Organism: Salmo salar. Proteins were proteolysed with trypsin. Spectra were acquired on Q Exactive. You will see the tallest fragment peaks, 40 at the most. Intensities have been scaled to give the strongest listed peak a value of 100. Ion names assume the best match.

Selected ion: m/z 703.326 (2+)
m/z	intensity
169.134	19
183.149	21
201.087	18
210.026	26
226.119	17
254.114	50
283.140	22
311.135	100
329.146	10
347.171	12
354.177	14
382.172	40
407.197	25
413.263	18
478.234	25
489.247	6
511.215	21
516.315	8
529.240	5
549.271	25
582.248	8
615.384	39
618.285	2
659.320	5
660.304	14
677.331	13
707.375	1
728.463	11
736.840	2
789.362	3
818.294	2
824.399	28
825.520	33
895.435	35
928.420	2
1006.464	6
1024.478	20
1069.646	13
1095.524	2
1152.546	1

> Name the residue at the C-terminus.
That is lysine (K).

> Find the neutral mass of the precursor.
Neutral mass: 1404.637 Da; formula: (m/z − 1.00728) × 2.

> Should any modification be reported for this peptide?
The answer is yes: cyclisation to pyroglutamate on the N-terminus.

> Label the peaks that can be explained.
b4 = 311.14 | b3 = 254.11 | b5 = 382.17 | y8 = 895.44 | y7 = 824.40 | y5 = 549.27 | y3 = 407.20 | y4 = 478.23 | a4 = 283.14 | b6 = 511.22 | y9 = 1024.48 | int(AE) = 201.09 | a3 = 226.12 | y6-NH3 = 660.30 | a5 = 354.18 | y6 = 677.33 | int(AFQ) = 347.17 | int(AGAE) = 329.15 | b7 = 582.25 | y9-H2O = 1006.46 | y6-H2O = 659.32 | y10 = 1095.52 | b10 = 928.42 | y11 = 1152.55

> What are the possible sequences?
1. (-17.03)-QAAGAEAFQAAMEK	99%

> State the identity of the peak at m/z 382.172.
mz=382.172; ion=b5; description=the first 5 residues (QAAGA), charge 1+

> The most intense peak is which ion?
The peak at m/z 311.135 belongs to b4, i.e. the first 4 residues (QAAG), charge 1+.

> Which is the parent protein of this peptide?
Apolipoprotein B-100 (apoba, A0A1S3SQ44), residues 107 to 120.

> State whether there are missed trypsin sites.
None present.